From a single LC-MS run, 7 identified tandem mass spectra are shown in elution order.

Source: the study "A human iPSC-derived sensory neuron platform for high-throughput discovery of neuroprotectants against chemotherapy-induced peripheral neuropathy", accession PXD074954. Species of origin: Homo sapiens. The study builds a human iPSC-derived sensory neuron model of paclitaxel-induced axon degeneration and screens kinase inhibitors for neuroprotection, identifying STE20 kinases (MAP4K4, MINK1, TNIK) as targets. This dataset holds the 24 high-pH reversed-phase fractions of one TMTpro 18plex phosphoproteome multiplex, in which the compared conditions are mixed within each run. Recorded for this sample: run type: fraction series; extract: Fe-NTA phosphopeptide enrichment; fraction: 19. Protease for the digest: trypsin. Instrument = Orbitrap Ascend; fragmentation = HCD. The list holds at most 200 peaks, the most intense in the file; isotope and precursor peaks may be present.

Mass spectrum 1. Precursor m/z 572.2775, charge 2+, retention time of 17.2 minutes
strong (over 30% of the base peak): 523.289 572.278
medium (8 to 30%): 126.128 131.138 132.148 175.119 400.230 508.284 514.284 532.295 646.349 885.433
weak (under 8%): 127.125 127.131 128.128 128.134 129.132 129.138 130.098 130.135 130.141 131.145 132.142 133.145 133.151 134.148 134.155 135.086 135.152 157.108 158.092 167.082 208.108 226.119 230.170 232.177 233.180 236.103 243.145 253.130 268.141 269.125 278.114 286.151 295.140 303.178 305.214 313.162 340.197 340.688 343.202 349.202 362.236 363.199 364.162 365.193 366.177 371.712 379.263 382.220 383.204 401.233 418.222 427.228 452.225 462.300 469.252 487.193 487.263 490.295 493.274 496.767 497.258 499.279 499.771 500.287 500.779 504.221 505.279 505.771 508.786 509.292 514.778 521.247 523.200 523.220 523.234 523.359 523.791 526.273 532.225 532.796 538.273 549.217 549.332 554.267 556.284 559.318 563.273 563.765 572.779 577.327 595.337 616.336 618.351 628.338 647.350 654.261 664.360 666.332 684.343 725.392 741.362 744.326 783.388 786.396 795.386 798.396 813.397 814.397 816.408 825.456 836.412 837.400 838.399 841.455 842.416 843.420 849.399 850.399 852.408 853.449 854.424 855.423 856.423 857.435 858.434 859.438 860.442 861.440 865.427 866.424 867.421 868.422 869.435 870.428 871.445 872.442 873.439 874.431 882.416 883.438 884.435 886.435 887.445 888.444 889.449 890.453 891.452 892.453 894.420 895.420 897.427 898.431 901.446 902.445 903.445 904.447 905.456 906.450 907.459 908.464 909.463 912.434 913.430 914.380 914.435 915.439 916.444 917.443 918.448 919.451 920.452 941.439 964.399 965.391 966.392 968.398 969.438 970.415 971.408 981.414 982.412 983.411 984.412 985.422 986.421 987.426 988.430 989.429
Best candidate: [TMTpro]-GQSS[Phospho]PQR, secure
Theoretical neutral mass: 1142.5406 Da
Precursor neutral mass: 1142.540 Da
Ions assigned: prec-H3PO4++ (523.289), prec++ (572.278), y3 (400.230), b4-H3PO4 (646.349), reporter ion (126.128), y1 (175.119), reporter ion (131.138), reporter ion (132.148), reporter ion (128.128), reporter ion (134.148), reporter ion (132.142), reporter ion (127.125), reporter ion (135.152), reporter ion (131.145), reporter ion (133.145), reporter ion (129.138), reporter ion (133.151), reporter ion (129.132), reporter ion (127.131), reporter ion (130.141), reporter ion (134.155), reporter ion (128.134), b2 (490.295), reporter ion (130.135), prec-H3PO4++ isotope (523.791), prec-H2O++ (563.273), y3-NH3 (383.204), PQ internal (226.119), b1 (362.236), b3 (577.327), y1-NH3 (158.092), y3-H2O (382.220), b6 (969.438), a2 (462.300), y5-H3PO4 (556.284), y4-H3PO4 (469.252), prec-NH3++ (563.765), prec++ isotope (572.779), cleaved tag (305.214), y4-H2O (549.217), y2-NH3 (286.151), y3 isotope (401.233), y1-H2O (157.108), b3-H2O (559.318), y2 (303.178), b4-H3PO4 isotope (647.350), y6-H3PO4 (684.343), a6 (941.439), a3 (549.332), b4 (744.326), y5 (654.261)

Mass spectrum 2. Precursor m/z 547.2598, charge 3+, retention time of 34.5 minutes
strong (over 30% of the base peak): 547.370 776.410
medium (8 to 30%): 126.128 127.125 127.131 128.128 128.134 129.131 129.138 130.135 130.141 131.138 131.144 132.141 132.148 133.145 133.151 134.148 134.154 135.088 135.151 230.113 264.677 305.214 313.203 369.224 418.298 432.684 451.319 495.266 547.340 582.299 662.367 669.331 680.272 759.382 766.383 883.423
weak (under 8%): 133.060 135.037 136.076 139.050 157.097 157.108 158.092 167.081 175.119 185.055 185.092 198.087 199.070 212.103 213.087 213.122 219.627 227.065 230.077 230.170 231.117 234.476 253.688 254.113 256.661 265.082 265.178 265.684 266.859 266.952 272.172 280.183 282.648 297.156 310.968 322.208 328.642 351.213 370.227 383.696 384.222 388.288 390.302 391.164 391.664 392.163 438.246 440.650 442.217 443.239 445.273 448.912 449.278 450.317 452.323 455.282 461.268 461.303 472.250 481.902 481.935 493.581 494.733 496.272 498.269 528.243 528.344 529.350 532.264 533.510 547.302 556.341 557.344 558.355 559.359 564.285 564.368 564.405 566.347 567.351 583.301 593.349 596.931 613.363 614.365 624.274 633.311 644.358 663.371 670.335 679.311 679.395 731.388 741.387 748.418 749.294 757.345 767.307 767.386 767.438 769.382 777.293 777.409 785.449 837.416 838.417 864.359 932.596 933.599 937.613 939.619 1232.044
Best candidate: [TMTpro]-LEDNPSSGS[Phospho]PPR, secure
Theoretical neutral mass: 1638.7575 Da
Precursor neutral mass: 1638.758 Da
Ions assigned: b4 (776.410), y3 (369.224), y6-H3PO4 (582.299), b3 (662.367), reporter ion (133.145), y7-H3PO4 (669.331), y8-H3PO4 (766.383), reporter ion (132.141), y5-H3PO4 (495.266), reporter ion (129.131), reporter ion (126.128), reporter ion (129.138), reporter ion (134.148), reporter ion (130.141), reporter ion (128.134), reporter ion (130.135), b1 (418.298), reporter ion (131.144), reporter ion (134.154), reporter ion (127.125), reporter ion (131.138), reporter ion (132.148), b4-NH3 (759.382), reporter ion (128.128), reporter ion (135.151), reporter ion (127.131), reporter ion (133.151), y8++ (432.684), cleaved tag (305.214), y6 (680.272), y7 (767.307), y1 (175.119), y8-H3PO4 isotope (767.386), b4 isotope (777.409), PS-CO internal (157.097), y2 (272.172), PS-H2O internal (167.081), PS internal (185.092), DN internal (230.077), y8-H3PO4++ (383.696), a4 (748.418), y7-H3PO4 isotope (670.335), y4-H3PO4 (438.246), a1 (390.302), y8 (864.359), y3 isotope (370.227), y3-H2O (351.213), y7-H2O (749.294), y5-H3PO4 isotope (496.272), NP internal (212.103), b3 isotope (663.371), b3-H2O (644.358), y6-H3PO4 isotope (583.301), y4-H3PO4++ (219.627), y1-NH3 (158.092), y1-H2O (157.108)

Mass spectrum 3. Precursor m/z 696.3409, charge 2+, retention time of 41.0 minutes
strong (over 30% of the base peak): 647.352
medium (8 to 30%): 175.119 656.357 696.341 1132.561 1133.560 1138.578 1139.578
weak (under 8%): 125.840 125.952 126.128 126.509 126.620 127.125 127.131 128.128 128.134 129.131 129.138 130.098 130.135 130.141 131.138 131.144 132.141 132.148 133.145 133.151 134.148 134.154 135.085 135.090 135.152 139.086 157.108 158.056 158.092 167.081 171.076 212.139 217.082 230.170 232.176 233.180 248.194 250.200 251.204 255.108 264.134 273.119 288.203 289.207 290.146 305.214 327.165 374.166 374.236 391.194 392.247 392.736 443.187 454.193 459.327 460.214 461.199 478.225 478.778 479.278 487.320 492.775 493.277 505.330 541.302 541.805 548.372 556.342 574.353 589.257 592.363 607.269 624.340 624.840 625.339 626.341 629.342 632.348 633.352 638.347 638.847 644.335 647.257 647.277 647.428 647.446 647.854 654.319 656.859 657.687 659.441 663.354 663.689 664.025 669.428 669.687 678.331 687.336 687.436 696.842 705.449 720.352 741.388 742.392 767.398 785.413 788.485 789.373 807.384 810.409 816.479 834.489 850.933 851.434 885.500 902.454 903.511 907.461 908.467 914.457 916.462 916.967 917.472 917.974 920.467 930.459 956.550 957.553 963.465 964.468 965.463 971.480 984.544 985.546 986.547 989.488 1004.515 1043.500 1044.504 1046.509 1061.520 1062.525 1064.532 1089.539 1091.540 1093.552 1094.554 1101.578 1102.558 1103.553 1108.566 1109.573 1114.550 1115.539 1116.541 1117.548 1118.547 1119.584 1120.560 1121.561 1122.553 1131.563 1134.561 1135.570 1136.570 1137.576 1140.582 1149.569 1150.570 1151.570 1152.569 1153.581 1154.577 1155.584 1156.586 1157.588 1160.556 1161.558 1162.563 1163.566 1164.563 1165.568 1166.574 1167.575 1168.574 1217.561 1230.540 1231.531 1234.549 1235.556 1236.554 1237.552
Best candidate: [TMTpro]-S[Phospho]LSLESTDR, secure
Theoretical neutral mass: 1390.6666 Da
Precursor neutral mass: 1390.667 Da
Ions assigned: prec-H3PO4++ (647.352), prec++ (696.341), y1 (175.119), reporter ion (126.128), reporter ion (134.154), reporter ion (127.131), reporter ion (132.141), prec-H3PO4++ isotope (647.854), reporter ion (135.152), reporter ion (127.125), reporter ion (134.148), reporter ion (129.131), reporter ion (130.135), reporter ion (130.141), reporter ion (133.151), y4 (478.225), reporter ion (129.138), reporter ion (128.134), reporter ion (133.145), reporter ion (131.144), reporter ion (128.128), reporter ion (132.148), reporter ion (131.138), b8-H3PO4 (1119.584), y8 (920.467), b5-H3PO4 (816.479), prec-H2O++ (687.336), y7 (807.384), b3-H3PO4 (574.353), y1-NH3 (158.092), b2-H3PO4 (487.320), b4-H3PO4 (687.436), y6 (720.352), y5 (607.269), b5 (914.457), y2-NH3 (273.119), prec++ isotope (696.842), b8 (1217.561), cleaved tag (305.214), b6-H3PO4 (903.511), y3-NH3 (374.166), b3-H2O (654.319), y4-NH3 (461.199), y2 (290.146), y3 (391.194), b4-H2O (767.398), y8-H2O (902.454), y7-H2O (789.373), y1-H2O (157.108), a3 (644.335), y4-H2O (460.214), b4 (785.413), y5-H2O (589.257), ES internal (217.082)

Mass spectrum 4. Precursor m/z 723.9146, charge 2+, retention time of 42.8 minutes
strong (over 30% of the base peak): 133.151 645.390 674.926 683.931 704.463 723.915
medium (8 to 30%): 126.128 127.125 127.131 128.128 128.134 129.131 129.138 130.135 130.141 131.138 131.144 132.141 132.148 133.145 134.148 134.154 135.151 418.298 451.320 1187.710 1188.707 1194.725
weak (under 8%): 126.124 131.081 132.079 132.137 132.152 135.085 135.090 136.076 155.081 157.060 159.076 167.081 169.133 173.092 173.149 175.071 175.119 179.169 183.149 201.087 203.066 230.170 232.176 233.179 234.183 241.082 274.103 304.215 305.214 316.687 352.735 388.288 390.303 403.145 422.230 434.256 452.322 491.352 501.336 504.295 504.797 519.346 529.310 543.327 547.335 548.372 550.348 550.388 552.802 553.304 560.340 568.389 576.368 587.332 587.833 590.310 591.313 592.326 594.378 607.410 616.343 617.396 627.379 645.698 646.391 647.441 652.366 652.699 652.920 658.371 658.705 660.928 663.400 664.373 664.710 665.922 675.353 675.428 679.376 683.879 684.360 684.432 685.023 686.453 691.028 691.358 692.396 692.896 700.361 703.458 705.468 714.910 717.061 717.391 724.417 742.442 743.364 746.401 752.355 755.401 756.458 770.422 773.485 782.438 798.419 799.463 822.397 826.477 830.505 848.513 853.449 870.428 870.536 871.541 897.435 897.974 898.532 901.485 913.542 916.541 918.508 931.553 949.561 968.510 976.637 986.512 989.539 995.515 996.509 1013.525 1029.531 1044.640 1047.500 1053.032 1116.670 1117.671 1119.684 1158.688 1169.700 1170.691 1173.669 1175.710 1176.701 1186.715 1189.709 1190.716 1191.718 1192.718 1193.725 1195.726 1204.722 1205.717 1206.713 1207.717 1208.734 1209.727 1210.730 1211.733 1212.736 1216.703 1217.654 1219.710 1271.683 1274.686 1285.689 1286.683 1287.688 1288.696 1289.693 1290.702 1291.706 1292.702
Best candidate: [TMTpro]-LTGS[Phospho]PGVK[TMTpro], secure
Theoretical neutral mass: 1445.8140 Da
Precursor neutral mass: 1445.815 Da
Ions assigned: prec-H3PO4++ (674.926), prec++ (723.915), y4 (704.463), b4-H3PO4 (645.390), reporter ion (133.151), reporter ion (133.145), reporter ion (130.141), reporter ion (134.154), reporter ion (126.128), y1 (451.320), reporter ion (132.148), reporter ion (135.151), reporter ion (131.144), reporter ion (132.141), reporter ion (130.135), reporter ion (134.148), reporter ion (127.131), reporter ion (128.134), reporter ion (131.138), reporter ion (127.125), reporter ion (129.138), reporter ion (128.128), b1 (418.298), reporter ion (129.131), cleaved tag (305.214), b2 (519.346), prec-H3PO4++ isotope (675.428), b7-H3PO4 (898.532), y7-H3PO4 (931.553), a1 (390.303), y2 (550.388), y6-H3PO4 (830.505), b7 (996.509), b3 (576.368), prec-H2O++ (714.910), y5-H3PO4 (773.485), b6-H3PO4 (799.463), y3 (607.410), y4 isotope (705.468), y4-H2O (686.453), b5-H3PO4 (742.442), b4-H3PO4 isotope (646.391), y7 (1029.531), prec++ isotope (724.417), y5-H2O (853.449), a7 (968.510), y1 isotope (452.322), b6 (897.435), a3 (548.372), PG internal (155.081), b2-H2O (501.336), b4 (743.364), reporter ion (132.152), a2 (491.352), TG internal (159.076), TG-CO internal (131.081), reporter ion (126.124), reporter ion (132.137), y4++ (352.735)

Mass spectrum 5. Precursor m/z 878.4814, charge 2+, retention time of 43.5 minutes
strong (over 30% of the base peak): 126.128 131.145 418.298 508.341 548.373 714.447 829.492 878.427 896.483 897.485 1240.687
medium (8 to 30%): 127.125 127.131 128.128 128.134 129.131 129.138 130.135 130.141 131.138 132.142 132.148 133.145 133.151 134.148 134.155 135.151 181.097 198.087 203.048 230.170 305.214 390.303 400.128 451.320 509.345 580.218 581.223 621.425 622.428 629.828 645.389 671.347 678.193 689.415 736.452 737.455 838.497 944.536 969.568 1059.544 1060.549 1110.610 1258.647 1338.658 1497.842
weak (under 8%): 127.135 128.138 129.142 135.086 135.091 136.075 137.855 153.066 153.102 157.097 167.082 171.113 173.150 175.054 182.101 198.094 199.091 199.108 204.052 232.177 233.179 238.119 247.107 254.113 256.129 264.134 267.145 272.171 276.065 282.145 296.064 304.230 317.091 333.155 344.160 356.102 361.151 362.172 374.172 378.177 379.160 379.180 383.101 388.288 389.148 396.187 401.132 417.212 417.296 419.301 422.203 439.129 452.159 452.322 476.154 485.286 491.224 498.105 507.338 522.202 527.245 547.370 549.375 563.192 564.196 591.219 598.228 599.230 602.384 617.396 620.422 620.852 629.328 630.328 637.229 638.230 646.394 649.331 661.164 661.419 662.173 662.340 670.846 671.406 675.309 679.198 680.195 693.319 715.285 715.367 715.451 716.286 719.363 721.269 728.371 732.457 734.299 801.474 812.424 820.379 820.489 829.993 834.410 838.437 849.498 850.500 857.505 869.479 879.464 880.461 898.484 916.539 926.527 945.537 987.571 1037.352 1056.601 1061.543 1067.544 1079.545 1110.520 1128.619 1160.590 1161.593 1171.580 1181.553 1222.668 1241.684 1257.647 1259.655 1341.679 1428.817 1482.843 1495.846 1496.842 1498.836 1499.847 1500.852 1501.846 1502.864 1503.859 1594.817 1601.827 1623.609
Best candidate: [TMTpro]-LPSSPASPS[Phospho]PK[TMTpro], secure
Theoretical neutral mass: 1754.9465 Da
Precursor neutral mass: 1754.948 Da
Ions assigned: prec-H3PO4++ (829.492), b1 (418.298), y2 (548.373), y10-H3PO4 (1240.687), reporter ion (126.128), reporter ion (131.145), y4-H3PO4 (714.447), reporter ion (133.145), reporter ion (128.128), reporter ion (133.151), reporter ion (132.142), reporter ion (127.131), reporter ion (134.148), reporter ion (132.148), reporter ion (135.151), reporter ion (131.138), reporter ion (127.125), reporter ion (128.134), reporter ion (129.131), reporter ion (130.135), a1 (390.303), reporter ion (129.138), b7 (944.536), reporter ion (130.141), b9-H3PO4 (1110.610), reporter ion (134.155), y1 (451.320), y7-H3PO4 (969.568), b4 (689.415), cleaved tag (305.214), y10 (1338.658), y4 (812.424), prec-H3PO4++ isotope (829.993), b6 (857.505), y10-H3PO4++ (620.852), b3 (602.384), y8-H3PO4 (1056.601), y3-H3PO4 (617.396), y10-H3PO4 isotope (1241.684), a4 (661.419), y1 isotope (452.322), SPA-H2O internal (238.119), y4-H3PO4 isotope (715.451), b7-H2O (926.527), b4-H2O (671.406), y7 (1067.544), a7 (916.539), y2 isotope (549.375), b7 isotope (945.537), PSSPAS internal (527.245), b1 isotope (419.301), y5-H3PO4 (801.474), y7-H3PO4++ (485.286), prec-H2O++ (869.479), reporter ion (128.138), SPA internal (256.129), reporter ion (127.135), reporter ion (129.142), y3 (715.367)

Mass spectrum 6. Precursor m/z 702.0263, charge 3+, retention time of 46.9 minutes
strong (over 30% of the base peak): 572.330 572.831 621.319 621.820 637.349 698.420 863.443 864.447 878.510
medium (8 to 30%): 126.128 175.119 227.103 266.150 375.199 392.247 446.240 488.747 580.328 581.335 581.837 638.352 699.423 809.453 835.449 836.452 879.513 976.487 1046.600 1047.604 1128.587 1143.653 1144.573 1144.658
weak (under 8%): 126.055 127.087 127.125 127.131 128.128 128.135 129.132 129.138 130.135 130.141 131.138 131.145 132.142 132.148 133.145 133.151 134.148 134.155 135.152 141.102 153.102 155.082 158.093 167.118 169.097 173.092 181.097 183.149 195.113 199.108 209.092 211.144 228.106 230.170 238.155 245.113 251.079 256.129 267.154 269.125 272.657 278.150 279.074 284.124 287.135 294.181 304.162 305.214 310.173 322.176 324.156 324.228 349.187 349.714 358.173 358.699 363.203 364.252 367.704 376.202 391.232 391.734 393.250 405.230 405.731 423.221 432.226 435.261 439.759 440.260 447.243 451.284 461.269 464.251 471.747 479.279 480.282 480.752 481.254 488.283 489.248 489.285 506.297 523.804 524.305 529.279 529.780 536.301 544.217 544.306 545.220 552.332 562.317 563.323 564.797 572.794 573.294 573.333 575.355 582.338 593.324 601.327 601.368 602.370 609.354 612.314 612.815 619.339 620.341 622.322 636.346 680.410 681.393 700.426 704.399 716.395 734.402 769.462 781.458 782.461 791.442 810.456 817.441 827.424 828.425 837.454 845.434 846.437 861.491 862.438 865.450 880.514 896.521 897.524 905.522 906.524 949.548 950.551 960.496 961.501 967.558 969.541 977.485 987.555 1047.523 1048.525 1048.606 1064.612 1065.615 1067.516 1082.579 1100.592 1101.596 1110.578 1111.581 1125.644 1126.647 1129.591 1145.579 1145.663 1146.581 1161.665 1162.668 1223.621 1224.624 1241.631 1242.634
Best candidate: [TMTpro]-SSTGPEPPAPT[Phospho]PLLAER, secure
Theoretical neutral mass: 2103.0574 Da
Precursor neutral mass: 2103.057 Da
Ions assigned: b6 (863.443), y6 (698.420), b4 (637.349), b6 isotope (864.447), y11++ (621.319), y11-H3PO4++ (572.330), y11++ isotope (621.820), y8-H3PO4 (878.510), y11-H3PO4++ isotope (572.831), y6 isotope (699.423), a6 (835.449), y10-H3PO4 (1046.600), y10-H3PO4 isotope (1047.604), y8-H3PO4 isotope (879.513), PPA internal (266.150), b3 (580.328), y11-H3PO4 (1143.653), y1 (175.119), PE internal (227.103), b3 isotope (581.335), a6 isotope (836.452), b4 isotope (638.352), y11-H3PO4 isotope (1144.658), b1 (392.247), reporter ion (126.128), y8++ (488.747), y8 (976.487), y3 (375.199), y10 (1144.573), b9 (1128.587), PP internal (195.113), b2 (479.279), b4-H2O (619.339), reporter ion (128.128), y10 isotope (1145.579), reporter ion (127.131), y4 (488.283), reporter ion (132.148), reporter ion (135.152), reporter ion (131.145), y7-H3PO4 (781.458), reporter ion (134.148), reporter ion (129.138), PT[Phospho] internal (279.074), reporter ion (134.155), y11++ 2nd isotope (622.322), reporter ion (133.145), reporter ion (133.151), y11-H3PO4++ 2nd isotope (573.333), reporter ion (128.135), y8++ isotope (489.248), b9 isotope (1129.591), b6-H2O (845.434), PPAPT[Phospho] internal (544.217), y8-H3PO4++ (439.759), y9-H3PO4 (949.548), y8 isotope (977.485), reporter ion (130.141), b3-H2O (562.317), reporter ion (132.142), y11 (1241.631), reporter ion (131.138), reporter ion (129.132), reporter ion (127.125), reporter ion (130.135), PE-H2O internal (209.092), PA-CO internal (141.102), y11 isotope (1242.634), y5 (601.368), PE-CO internal (199.108), b6 2nd isotope (865.450), y10-H3PO4++ (523.804), PA internal (169.097), a3 (552.332), y10-H3PO4 2nd isotope (1048.606), GPE internal (284.124), GP-CO internal (127.087), y7-H3PO4++ (391.232), y11-H2O++ (612.314), y7-H3PO4 isotope (782.461), y9-H3PO4 isotope (950.551), PLLAE internal (524.305), PP-CO internal (167.118), y9 (1047.523), y6 2nd isotope (700.426), a9 (1100.592), y2 (304.162), GP internal (155.082), y8-H3PO4++ isotope (440.260), y11-H2O++ isotope (612.815), PEP internal (324.156), b2-H2O (461.269), cleaved tag (305.214), y8-H3PO4 2nd isotope (880.514), b5 (734.402), y10++ (572.794), PPA internal isotope (267.154), y10++ isotope (573.294), b7 (960.496), PL-CO internal (183.149), b6-H2O isotope (846.437), b9-H2O (1110.578), b3-H2O isotope (563.323), b3 2nd isotope (582.338), y9 isotope (1048.525), y1-NH3 (158.093), b4-H2O isotope (620.341), a4 (609.354), PL internal (211.144), a9 isotope (1101.596), y6-NH3 (681.393), y11-H3PO4 2nd isotope (1145.663), y3 isotope (376.202), y3-NH3 (358.173), y6++ (349.714), y4 isotope (489.285), y6-H2O (680.410), y7-H3PO4++ isotope (391.734), b9-H2O isotope (1111.581), PE internal isotope (228.106), PPAPT[Phospho] internal isotope (545.220), b7 isotope (961.501), a2 (451.284), PLL internal (324.228), y10 2nd isotope (1146.581), TGP internal (256.129), b1 isotope (393.250), y5 isotope (602.370), a6 2nd isotope (837.454), b5-H2O (716.395), y2-NH3 (287.135), b2 isotope (480.282), a1 (364.252), y11-H2O (1223.621), PPAP internal (363.203), y11-H2O isotope (1224.624), PT[Phospho]-CO internal (251.079)

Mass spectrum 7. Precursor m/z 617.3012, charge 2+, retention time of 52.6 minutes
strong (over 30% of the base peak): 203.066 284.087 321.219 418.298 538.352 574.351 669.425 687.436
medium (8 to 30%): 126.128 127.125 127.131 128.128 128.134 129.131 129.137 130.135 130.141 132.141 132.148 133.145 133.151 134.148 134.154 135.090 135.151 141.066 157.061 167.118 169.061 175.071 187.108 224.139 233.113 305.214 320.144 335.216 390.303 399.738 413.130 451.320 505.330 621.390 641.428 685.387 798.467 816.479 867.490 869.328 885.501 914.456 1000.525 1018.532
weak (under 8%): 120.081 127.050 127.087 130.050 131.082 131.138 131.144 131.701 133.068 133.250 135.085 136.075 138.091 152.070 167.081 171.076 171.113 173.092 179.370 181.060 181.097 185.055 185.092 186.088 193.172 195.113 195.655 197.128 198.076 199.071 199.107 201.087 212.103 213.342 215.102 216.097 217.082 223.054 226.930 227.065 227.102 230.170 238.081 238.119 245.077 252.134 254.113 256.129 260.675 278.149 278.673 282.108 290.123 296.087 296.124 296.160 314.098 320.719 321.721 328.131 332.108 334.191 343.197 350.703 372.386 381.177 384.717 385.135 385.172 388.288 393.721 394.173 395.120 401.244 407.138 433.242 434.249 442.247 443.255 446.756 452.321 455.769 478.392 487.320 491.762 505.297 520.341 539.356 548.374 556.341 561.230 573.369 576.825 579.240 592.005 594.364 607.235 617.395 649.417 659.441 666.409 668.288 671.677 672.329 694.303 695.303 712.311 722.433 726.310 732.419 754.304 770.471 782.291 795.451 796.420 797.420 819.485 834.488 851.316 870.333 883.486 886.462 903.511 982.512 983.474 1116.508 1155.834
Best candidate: [TMTpro]-LSS[Phospho]IESDV, secure
Theoretical neutral mass: 1232.5862 Da
Precursor neutral mass: 1232.588 Da
Ions assigned: b4-H3PO4 (687.436), b1 (418.298), b3-H3PO4 (574.351), y2 (233.113), b5-H3PO4 (816.479), reporter ion (126.128), reporter ion (134.148), reporter ion (133.151), reporter ion (132.148), reporter ion (132.141), b7-H3PO4 (1018.532), reporter ion (134.154), reporter ion (128.128), reporter ion (130.141), b5 (914.456), reporter ion (129.137), a1 (390.303), reporter ion (130.135), reporter ion (133.145), reporter ion (135.151), reporter ion (127.125), cleaved tag (305.214), reporter ion (128.134), reporter ion (127.131), b2 (505.330), y3 (320.144), reporter ion (129.131), reporter ion (131.144), b2-H2O (487.320), b6-H3PO4 (903.511), reporter ion (131.138), ESD-H2O internal (314.098), b7 (1116.508), b6-H2O (983.474), y2-H2O (215.102), a5 (886.462), b3 (672.329), ESD internal (332.108)